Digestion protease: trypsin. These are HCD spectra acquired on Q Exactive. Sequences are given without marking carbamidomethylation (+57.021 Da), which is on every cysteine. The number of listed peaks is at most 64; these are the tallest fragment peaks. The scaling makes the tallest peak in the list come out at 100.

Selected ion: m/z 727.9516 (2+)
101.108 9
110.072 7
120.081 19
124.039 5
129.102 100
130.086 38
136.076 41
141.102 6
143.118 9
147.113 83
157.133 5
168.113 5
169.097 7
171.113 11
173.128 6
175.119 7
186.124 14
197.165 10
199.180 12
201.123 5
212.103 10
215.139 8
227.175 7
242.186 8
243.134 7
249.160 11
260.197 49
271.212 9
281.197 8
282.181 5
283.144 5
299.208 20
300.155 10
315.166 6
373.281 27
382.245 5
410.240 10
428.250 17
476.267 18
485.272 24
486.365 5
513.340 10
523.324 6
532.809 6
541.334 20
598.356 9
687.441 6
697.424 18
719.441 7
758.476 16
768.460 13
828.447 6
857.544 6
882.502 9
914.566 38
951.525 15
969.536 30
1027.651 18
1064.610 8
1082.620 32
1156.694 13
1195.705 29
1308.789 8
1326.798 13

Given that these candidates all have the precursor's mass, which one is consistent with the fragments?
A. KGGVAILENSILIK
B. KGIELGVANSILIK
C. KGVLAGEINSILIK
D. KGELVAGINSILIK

Candidate B.

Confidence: high
Assignments: 147.113 y1; 260.197 y2; 373.281 y3; 486.365 y4; 687.441 y6; 758.476 y7; 857.544 y8; 914.566 y9; 1027.651 y10; 1156.694 y11; 1326.798 y13; 186.124 b2; 299.208 b3; 428.250 b4; 541.334 b5; 598.356 b6; 697.424 b7; 768.460 b8; 882.502 b9; 969.536 b10; 485.272 b10^2; 1082.620 b11; 1195.705 b12; 1308.789 b13; 129.102 y1-H2O; 130.086 y1-NH3; 242.186 y2-H2O; 168.113 b2-H2O; 169.097 b2-NH3; 281.197 b3-H2O; 282.181 b3-NH3; 410.240 b4-H2O; 523.324 b5-H2O; 951.525 b10-H2O; 476.267 b10-H2O^2; 1064.610 b11-H2O; 532.809 b11-H2O^2; 101.108 a1; 271.212 a3; 513.340 a5; 719.441 precursor-NH3^2; 143.118 GI-CO internal; 171.113 GI internal; 173.128 SI-CO internal; 199.180 IL-CO internal; 201.123 SI internal; 215.139 IE-CO internal; 227.175 IL internal; 243.134 IE internal; 300.155 GIE internal; 315.166 NSI internal